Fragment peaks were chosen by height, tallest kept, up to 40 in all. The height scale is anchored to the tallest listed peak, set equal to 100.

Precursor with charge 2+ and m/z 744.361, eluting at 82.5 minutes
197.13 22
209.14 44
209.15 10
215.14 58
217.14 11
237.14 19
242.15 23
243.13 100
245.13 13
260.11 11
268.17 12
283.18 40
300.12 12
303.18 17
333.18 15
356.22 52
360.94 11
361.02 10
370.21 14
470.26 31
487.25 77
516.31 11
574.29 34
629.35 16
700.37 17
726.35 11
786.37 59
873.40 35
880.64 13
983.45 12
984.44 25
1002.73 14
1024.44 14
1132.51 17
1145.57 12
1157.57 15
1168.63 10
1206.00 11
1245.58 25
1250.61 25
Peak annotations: 333.18 y3+ +KGE, 574.29 y6+ +SPG, 786.37 y8+ +PD, 873.40 y9+ +S, 1132.51 y11+ +MQ, 1245.58 y12+ +L, 243.13 b2+ +IE, 356.22 b3+ +L, 487.25 b4+ +M, 983.45 b9-H2O+, 984.44 b9-NH3+, 215.14 a2+, 217.14 LM-CO internal, 245.13 LM internal, 260.11 MQ internal, 283.18 PGK internal, 300.12 SPD internal, 370.21 SPGK internal
Proposed peptides:
1. IELMQSPDSPGKGE (confidence 90%)
Chemical formula: C62H102N16O24S
Bond coverage: 7 of 13
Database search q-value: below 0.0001
From protein: Cell shape-determining protein MreC (CT0568, Q8KEW4)
Protein positions: 275-288
Protein's organism: Chlorobaculum tepidum
Neutral mass: 1486.707 Da
Order not fixed by the main ion series: I1-E2, P7-D8, S9-G11, K12-E14

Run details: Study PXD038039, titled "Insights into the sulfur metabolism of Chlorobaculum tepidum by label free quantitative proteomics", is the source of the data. The sample is from Chlorobaculum tepidum TLS. The sample: material: whole cell lysate; time: 40 hours post incubation. The peptides come from proteins digested with trypsin. Ions fragmented via HCD.